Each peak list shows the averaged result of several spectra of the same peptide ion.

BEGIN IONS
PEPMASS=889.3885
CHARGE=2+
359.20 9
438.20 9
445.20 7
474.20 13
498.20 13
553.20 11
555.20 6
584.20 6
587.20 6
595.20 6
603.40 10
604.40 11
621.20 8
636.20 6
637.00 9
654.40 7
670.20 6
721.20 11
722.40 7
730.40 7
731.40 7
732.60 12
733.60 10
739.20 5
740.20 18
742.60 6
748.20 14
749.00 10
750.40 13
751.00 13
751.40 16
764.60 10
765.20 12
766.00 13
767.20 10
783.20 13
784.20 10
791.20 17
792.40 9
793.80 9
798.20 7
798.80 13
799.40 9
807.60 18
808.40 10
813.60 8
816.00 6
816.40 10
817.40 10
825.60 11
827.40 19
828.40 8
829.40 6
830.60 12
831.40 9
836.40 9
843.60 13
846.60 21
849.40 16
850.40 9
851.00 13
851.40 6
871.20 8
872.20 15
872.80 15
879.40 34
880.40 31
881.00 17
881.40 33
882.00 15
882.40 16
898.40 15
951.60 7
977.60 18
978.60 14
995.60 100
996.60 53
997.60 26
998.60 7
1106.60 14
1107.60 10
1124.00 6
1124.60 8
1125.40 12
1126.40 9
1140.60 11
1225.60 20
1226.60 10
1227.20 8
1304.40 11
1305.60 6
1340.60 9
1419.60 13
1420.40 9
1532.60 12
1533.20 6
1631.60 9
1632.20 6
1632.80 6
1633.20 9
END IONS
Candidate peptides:
  YNC(+57.02)DTEPASHEDLVK, probability 0.99
Modified residues: carbamidomethylation on C3 | Chemical formula: C74H112N20O29S | Share of listed intensity explained: 33% | Backbone bonds with an ion: 12 of 14 | Order taken from the database: Y1-N2, S9-H10
Fragment assignments: y3 359.20; b3 438.20; y4 474.20; y9²⁺ 498.20; b4 553.20; y5 603.40; b5-H2O 636.20; y13²⁺ 751.00; b6-H2O 765.20; b6 783.20; y7 827.40; y7+i 828.40; y8 898.40; y9 995.60; y9+i 996.60; y10 1124.60; y11 1225.60; y11+i 1226.60; b11 1304.40; b11+i 1305.60; y12 1340.60; b12 1419.60; b12+i 1420.40; b13 1532.60; b14 1631.60

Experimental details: The sample was taken from Danio rerio. Fragmentation method: CID. Fragment masses are of low resolution, good to about 0.5 m/z.